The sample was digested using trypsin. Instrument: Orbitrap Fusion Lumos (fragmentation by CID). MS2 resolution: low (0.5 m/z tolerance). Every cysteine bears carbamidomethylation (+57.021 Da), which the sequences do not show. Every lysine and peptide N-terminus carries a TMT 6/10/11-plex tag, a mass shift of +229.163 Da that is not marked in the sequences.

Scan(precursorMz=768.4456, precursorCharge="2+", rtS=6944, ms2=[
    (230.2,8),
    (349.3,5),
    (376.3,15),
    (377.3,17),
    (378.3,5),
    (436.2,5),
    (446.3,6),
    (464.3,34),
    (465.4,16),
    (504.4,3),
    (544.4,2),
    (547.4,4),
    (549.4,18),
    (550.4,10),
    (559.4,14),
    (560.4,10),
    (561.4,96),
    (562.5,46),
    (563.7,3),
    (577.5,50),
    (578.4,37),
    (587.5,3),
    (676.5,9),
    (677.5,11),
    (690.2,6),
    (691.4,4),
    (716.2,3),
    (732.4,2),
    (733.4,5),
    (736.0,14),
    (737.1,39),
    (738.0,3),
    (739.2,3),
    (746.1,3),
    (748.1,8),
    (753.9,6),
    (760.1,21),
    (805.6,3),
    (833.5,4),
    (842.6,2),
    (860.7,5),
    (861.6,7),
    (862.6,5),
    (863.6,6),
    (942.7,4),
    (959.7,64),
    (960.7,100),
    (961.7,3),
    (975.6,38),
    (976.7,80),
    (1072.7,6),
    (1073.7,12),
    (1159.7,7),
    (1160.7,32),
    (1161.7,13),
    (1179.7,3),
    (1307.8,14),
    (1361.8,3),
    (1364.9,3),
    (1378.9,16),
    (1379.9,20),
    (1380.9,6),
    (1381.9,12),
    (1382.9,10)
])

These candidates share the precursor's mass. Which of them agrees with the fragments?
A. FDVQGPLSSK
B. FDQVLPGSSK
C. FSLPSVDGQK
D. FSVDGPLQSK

C. Totals of matched b and y ions: 7 for A, 6 for B, 14 for C and 8 for D.

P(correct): 0.99
What each peak is: 376.3 -> y1, 504.4 -> y2, 561.4 -> y3, 676.5 -> y4, 959.7 -> y7, 1072.7 -> y8, 1159.7 -> y9, 377.3 -> b1, 464.3 -> b2, 577.5 -> b3, 975.6 -> b7, 1160.7 -> b9, 544.4 -> y3-NH3, 942.7 -> y7-NH3, 446.3 -> b2-H2O, 559.4 -> b3-H2O, 842.6 -> b6-H2O, 349.3 -> a1, 436.2 -> a2, 549.4 -> a3, 378.3 -> b1 isotope, 562.5 -> y3 isotope, 1161.7 -> b9 isotope